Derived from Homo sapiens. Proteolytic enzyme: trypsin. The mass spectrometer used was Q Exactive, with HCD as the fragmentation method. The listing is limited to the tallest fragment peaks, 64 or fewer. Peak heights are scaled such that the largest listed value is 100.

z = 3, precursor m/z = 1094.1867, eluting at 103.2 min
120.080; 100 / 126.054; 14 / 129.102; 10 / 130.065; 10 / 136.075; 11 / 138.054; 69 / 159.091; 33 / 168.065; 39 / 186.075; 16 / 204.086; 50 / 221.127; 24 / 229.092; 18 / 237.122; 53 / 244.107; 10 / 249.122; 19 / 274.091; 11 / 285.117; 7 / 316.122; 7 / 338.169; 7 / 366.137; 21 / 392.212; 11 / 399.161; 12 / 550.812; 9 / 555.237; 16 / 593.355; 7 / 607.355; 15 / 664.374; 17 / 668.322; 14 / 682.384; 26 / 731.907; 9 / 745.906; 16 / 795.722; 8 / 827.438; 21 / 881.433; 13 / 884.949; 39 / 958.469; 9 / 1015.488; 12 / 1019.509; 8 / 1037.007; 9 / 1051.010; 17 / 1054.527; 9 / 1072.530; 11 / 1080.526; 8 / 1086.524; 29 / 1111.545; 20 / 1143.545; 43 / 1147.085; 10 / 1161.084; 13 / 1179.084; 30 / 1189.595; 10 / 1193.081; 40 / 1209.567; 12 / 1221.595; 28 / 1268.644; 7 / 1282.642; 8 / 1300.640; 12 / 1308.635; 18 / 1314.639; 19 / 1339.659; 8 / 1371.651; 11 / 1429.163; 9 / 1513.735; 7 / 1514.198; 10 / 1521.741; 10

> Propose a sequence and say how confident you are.
LRISPDRVYINYYDM(ox)NAANVGWNNSTFA - 99%

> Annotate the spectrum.
120.080,imm(F)
136.075,imm(Y)
159.091,imm(W)
221.127,internal TF-CO
229.092,internal NN
237.122,y2
244.107,internal GW
249.122,internal TF
316.122,internal NNS
338.169,y3
550.812,b9²⁺
607.355,b10²⁺
664.374,b11²⁺
682.384,b6
745.906,b12²⁺
827.438,b13²⁺
884.949,b14²⁺
958.469,b15²⁺
1015.488,b16²⁺
1051.010,b17²⁺
1086.524,b18²⁺
1143.545,b19²⁺
1193.081,b20²⁺
1221.595,b21²⁺
1314.639,b22²⁺
1371.651,b23²⁺
1514.198,b26-NH3²⁺

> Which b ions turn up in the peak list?
b6, b9, b10, b11, b12, b13, b14, b15, b16, b17, b18, b19, b20, b21, b22 and b23.

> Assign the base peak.
That's imm(F) at m/z 120.080, in other words the immonium ion of phenylalanine.

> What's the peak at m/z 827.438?
At m/z 827.438 the ion is b13²⁺, which denotes the first 13 residues (LRISPDRVYINYY), charge 2+.

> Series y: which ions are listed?
y2 and y3.